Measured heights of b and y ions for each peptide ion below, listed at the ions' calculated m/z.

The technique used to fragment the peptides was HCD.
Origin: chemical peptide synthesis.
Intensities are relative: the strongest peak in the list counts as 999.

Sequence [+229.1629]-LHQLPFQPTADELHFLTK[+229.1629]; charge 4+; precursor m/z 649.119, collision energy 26
304.690	280	b3^2
343.254	10	b1
361.232	310	b4^2
376.276	60	y1
409.758	60	b5^2
437.771	40	y5^2
477.323	80	y2
480.313	70	b2
483.292	110	b6^2
494.313	30	y6^2
500.947	120	y11^3
543.633	20	y12^3
547.321	380	b7^2
558.834	20	y7^2
590.407	80	y3
608.372	120	b3
616.348	30	y8^2
619.667	120	b14^3
625.007	470	y14^3
651.866	30	y9^2
662.701	50	y15^3
668.690	40	b15^3
702.390	50	y10^2
705.388	10	y16^3
706.384	20	b16^3
721.456	490	b4
737.476	90	y4
739.404	20	b11^2
750.917	999	y11^2
803.925	40	b12^2
814.946	80	y12^2
860.467	20	b13^2
874.535	40	y5
888.480	100	y13^2
928.996	30	b14^2
937.006	420	y14^2
965.577	40	b6
993.549	20	y15^2
1093.636	50	b7

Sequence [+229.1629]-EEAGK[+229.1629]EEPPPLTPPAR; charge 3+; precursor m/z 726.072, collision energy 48
175.119	709	y1
246.156	30	y2
343.209	170	y3
359.213	460	b1
376.227	20	y7^2
424.753	30	y8^2
440.262	999	y4
487.290	380	b5^2
488.255	619	b2
541.309	180	y5
551.811	559	b6^2
559.292	280	b3
616.332	939	b7^2
654.393	80	y6
664.859	400	b8^2
713.385	90	b9^2
751.446	300	y7
818.453	50	b11^2
848.499	180	y8
917.504	60	b13^2
945.552	599	y9
973.572	40	b5
1074.594	80	y10
1102.615	40	b6
1203.637	40	y11

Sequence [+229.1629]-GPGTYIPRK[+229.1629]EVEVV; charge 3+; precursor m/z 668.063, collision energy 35
118.086	128	y1
217.155	149	y2
287.192	489	b1
441.266	64	b3
536.311	128	b8^2
542.314	553	b4
592.864	170	y8^2
649.406	85	y9^2
705.377	999	b5
730.937	85	y10^2
779.461	106	b10^2
781.461	64	y11^2
809.972	85	y12^2
818.461	446	b6
828.995	106	b11^2
858.498	617	y13^2
893.517	170	b12^2
915.514	276	b7
931.566	85	y6
1184.720	106	y8

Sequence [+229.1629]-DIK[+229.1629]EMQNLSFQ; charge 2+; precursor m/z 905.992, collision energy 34
147.076	240	y1
294.145	140	y2
345.197	210	b1
381.177	20	y3
458.281	70	b2
538.315	130	b5^2
602.344	350	b6^2
659.365	999	b7^2
715.908	340	b8^2
759.424	320	b9^2
815.539	30	b3
832.958	40	b10^2
944.582	60	b4
1075.622	40	b5
1203.681	30	b6
1317.724	70	b7
1430.808	20	b8
1517.840	10	b9

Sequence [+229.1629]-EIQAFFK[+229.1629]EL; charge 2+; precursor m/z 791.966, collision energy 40
359.213	999	b1
472.297	440	b2
600.355	549	b3
618.402	200	y3
661.897	70	b7^2
671.393	430	b4
726.419	50	b8^2
765.471	200	y4
818.461	310	b5
912.539	150	y5
965.529	100	b6
983.576	160	y6
1111.635	100	y7
1224.719	50	y8

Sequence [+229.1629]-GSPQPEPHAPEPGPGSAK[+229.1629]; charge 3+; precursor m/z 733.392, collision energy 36
287.192	10	b1
344.713	140	y5^2
373.224	50	y6^2
374.224	120	b2
376.276	110	y1
421.750	490	y7^2
447.313	100	y2
530.275	799	b8^2
534.345	70	y3
534.798	40	y9^2
565.793	270	b9^2
570.317	70	y10^2
591.366	70	y4
599.335	539	b4
614.320	10	b10^2
638.846	20	y11^2
678.841	160	b11^2
687.372	170	y12^2
688.419	250	y5
745.441	140	y6
755.878	30	b13^2
800.420	30	y14^2
825.430	999	b6
842.493	979	y7
912.976	10	y16^2
922.483	50	b7
971.536	60	y8
1059.542	160	b8
1068.589	599	y9
1130.579	80	b9
1139.626	110	y10
1276.685	10	y11
1356.675	30	b11
1373.737	10	y12

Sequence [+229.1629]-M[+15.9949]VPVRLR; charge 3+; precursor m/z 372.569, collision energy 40
175.119	999	y1
222.656	44	y3^2
272.190	88	y4^2
288.203	373	y2
320.716	714	y5^2
370.250	340	y6^2
377.206	209	b1
444.304	44	y3
476.274	99	b2
543.373	66	y4
640.425	329	y5

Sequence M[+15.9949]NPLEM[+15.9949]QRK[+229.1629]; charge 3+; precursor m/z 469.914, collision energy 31
262.086	180	b2
330.721	20	y3^2
376.276	80	y1
404.239	90	y4^2
468.760	180	y5^2
525.302	220	y6^2
573.829	999	y7^2
630.850	90	y8^2

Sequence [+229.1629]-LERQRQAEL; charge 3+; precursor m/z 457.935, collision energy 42
132.102	545	y1
314.703	246	b3^2
343.254	428	b1
378.732	117	b4^2
450.754	117	y7^2
456.782	999	b5^2
472.297	324	b2
515.275	143	y8^2
520.812	65	b6^2
616.341	91	y5
628.398	91	b3
744.400	91	y6
756.457	52	b4

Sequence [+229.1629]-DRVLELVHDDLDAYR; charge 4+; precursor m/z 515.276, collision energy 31
175.119	70	y1
251.153	30	b2^2
338.182	40	y2
345.197	20	b1
397.906	160	b8^3
409.219	210	y3
421.750	110	b5^2
436.249	340	b9^3
474.591	999	b10^3
478.292	300	b6^2
502.725	120	y8^2
512.286	70	b11^3
524.246	330	y4
527.827	799	b7^2
550.628	210	b12^3
552.259	10	y9^2
571.969	20	y14^3
574.307	20	b13^3
596.356	60	b8^2
608.801	10	y10^2
637.330	160	y5
653.869	20	b9^2
673.323	10	y11^2
711.383	60	b10^2
752.357	120	y6
867.384	140	y7
955.577	30	b6
1054.646	10	b7

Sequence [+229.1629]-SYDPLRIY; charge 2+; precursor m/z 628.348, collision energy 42
182.081	30	y1
295.165	30	y2
317.202	130	b1
451.266	50	y3
480.266	110	b2
481.269	80	b6^2
564.350	10	y4
595.292	999	b3
661.403	879	y5
692.345	90	b4
776.430	10	y6
805.429	50	b5

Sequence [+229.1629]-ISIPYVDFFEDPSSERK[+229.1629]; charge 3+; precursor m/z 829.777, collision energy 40
266.692	60	y2^2
343.254	220	b1
374.729	10	y4^2
376.276	130	y1
430.286	579	b2
466.772	999	y6^2
524.285	20	y7^2
532.377	30	y2
543.370	410	b3
640.423	20	b4
662.341	10	y9^2
735.875	60	y10^2
748.451	10	y4
793.388	10	y11^2
803.486	120	b5
835.484	20	y5
842.923	10	y12^2
902.555	30	b6
924.454	10	y13^2
932.536	450	y6
972.981	70	y14^2
1017.582	130	b7
1047.563	30	y7
1073.039	20	y16^2
1164.650	20	b8
1176.606	30	y8
1323.674	30	y9
1470.743	30	y10
1555.788	30	b11
1585.770	30	y11
1684.838	10	y12
1944.954	20	y14

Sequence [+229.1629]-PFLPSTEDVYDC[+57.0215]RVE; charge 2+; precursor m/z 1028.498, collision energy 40
148.060	20	y1
247.129	20	y2
327.223	40	b1
403.230	40	y3
474.291	809	b2
563.261	999	y4
587.375	420	b3
678.288	40	y5
771.460	30	b5
841.351	20	y6
872.508	30	b6
905.438	10	b13^2
940.419	200	y7
1001.551	20	b7
1055.446	30	y8
1116.578	90	b8
1215.646	10	b9
1469.621	50	y12

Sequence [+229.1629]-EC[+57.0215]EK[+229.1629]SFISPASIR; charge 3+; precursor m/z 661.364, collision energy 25
175.119	946	y1
359.213	263	b1
503.276	342	b4^2
519.243	105	b2
543.325	237	y5
546.792	289	b5^2
620.326	631	b6^2
630.357	473	y6
667.903	683	y10^2
676.868	868	b7^2
720.384	868	b8^2
732.425	158	y11^2
743.441	342	y7
804.429	315	b10^2
812.440	500	y12^2
847.945	736	b11^2
890.509	131	y8
904.487	999	b12^2
977.541	210	y9